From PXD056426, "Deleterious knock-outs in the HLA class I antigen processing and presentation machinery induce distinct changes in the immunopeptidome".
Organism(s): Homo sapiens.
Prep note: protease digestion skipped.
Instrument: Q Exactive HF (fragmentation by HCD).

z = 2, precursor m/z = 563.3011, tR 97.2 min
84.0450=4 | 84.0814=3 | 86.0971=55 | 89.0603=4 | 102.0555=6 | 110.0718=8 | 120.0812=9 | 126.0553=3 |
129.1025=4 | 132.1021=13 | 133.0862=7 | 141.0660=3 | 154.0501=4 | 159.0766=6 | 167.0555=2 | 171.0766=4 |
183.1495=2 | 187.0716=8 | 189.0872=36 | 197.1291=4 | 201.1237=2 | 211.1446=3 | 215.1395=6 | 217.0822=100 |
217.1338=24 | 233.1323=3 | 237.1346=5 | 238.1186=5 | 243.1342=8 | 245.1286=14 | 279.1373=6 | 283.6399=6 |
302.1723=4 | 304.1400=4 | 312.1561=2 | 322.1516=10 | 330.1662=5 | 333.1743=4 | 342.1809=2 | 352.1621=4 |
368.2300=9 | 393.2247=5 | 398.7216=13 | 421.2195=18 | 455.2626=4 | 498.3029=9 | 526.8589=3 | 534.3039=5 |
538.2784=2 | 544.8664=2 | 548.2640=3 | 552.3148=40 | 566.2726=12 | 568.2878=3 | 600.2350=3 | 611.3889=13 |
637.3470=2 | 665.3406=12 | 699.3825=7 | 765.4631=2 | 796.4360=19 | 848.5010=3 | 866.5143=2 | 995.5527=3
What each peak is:
132.1021 → y(1)
368.2300 → y(3)
455.2626 → y(4)
552.3148 → y(5)
699.3825 → y(6)
796.4360 → y(7)
398.7216 → y(7)(2+)
217.0822 → b(2)
330.1662 → b(3)
534.3039 → y(5)-H2O
312.1561 → b(3)-H2O
189.0872 → a(2)
302.1723 → a(3)
183.1495 → internal-LP-CO
211.1446 → internal-LP
215.1395 → internal-EL-CO
217.1338 → internal-PF-CO
237.1346 → internal-HV
243.1342 → internal-EL
245.1286 → internal-PF
304.1400 → internal-PSH-H2O
322.1516 → internal-PSH
342.1809 → internal-PFP
421.2195 → internal-PSHV
566.2726 → internal-PFPSH
665.3406 → internal-PFPSHV
84.0450 → Imm-E-H2O
86.0971 → Imm-L/I
102.0555 → Imm-E
110.0718 → Imm-H
120.0812 → Imm-F
Leading candidate: SELPFPSHVL
Confidence: confident
Elemental formula: C53H80N12O15
Monoisotopic mass: 1124.5866 Da
Backbone bonds with an ion: 7 of 9
Source protein: PHD and RING finger domain-containing protein 1 (PHRF1, Q9P1Y6)
Position in protein: 1451-1460
Protein's organism: Homo sapiens
Precursor neutral mass: 1124.588 Da
Looks chimeric with: RLIDLPGTEL [z=2] - b(4) 498.3029, b(5) 611.3889, b(7) 765.4631, b(8) 866.5143, b(9) 995.5527